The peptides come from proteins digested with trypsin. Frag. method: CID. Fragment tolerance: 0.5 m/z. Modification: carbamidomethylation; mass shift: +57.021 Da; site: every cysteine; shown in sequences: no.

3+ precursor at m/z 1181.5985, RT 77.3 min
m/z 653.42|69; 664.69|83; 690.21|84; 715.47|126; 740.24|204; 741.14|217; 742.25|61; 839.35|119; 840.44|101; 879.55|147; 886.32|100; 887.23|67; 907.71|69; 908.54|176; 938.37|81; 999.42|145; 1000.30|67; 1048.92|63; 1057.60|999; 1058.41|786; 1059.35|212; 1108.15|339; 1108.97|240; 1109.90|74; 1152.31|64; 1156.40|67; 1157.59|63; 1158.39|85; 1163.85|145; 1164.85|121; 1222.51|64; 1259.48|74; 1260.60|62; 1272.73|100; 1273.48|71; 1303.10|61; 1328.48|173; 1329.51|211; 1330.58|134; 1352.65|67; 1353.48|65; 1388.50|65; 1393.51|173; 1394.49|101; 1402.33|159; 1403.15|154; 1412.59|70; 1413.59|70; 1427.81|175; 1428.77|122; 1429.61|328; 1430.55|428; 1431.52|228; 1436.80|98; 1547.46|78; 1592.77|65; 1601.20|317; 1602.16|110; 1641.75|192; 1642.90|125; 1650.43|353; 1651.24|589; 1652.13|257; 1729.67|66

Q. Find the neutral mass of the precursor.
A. 3541.774 Da, from (m/z − 1.00728) × 3.

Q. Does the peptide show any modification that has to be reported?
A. Yes, modified as follows: oxidation on M4.

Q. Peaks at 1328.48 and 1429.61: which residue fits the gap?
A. The gap equals 101.13 and corresponds to threonine (T), which has a residue mass of 101.05.

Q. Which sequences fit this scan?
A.
  KIEM[Oxidation]TAPVITEVTPSDGPLCQSSFVVSFYVPK, very strong

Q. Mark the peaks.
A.
* 653.42 = y5
* 740.24 = y6 +S
* 839.35 = y7 +V
* 938.37 = y8 +V
* 1259.48 = y11 +SSF
* 1547.46 = y13 +CQ
* 879.55 = y15^2 +PL
* 907.71 = y16^2 +G
* 1057.60 = y19^2 +PSD
* 1108.15 = y20^2 +T
* 1222.51 = y22^2 +EV
* 1272.73 = y23^2 +T
* 1329.51 = y24^2 +I
* 1651.24 = y30^2
* 690.21 = b6
* 886.32 = b8 +PV
* 999.42 = b9 +I
* 1328.48 = b12 +TEV
* 664.69 = b12^2
* 1429.61 = b13 +T
* 715.47 = b13^2
* 1303.10 = b24^2
* 1352.65 = b25^2 +V
* 1402.33 = b26^2 +V
* 1601.20 = b29^2 +SFY
* 1650.43 = b30^2 +V
* 1412.59 = b13-NH3
* 1436.80 = b27-H2O^2
* 1393.51 = b26-NH3^2 or b26-H2O^2
* 887.23 = b8 M+1
* 1000.30 = b9 M+1
* 1260.60 = y11 M+1
* 1413.59 = b13-NH3 M+1

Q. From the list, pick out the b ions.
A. b6, b8, b9, b12, b13, b24, b25, b26, b29 and b30.

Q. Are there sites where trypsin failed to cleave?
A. Yes: after K1 (1 in all).

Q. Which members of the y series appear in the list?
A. y5, y6, y7, y8, y11, y13, y15, y16, y19, y20, y22, y23, y24 and y30.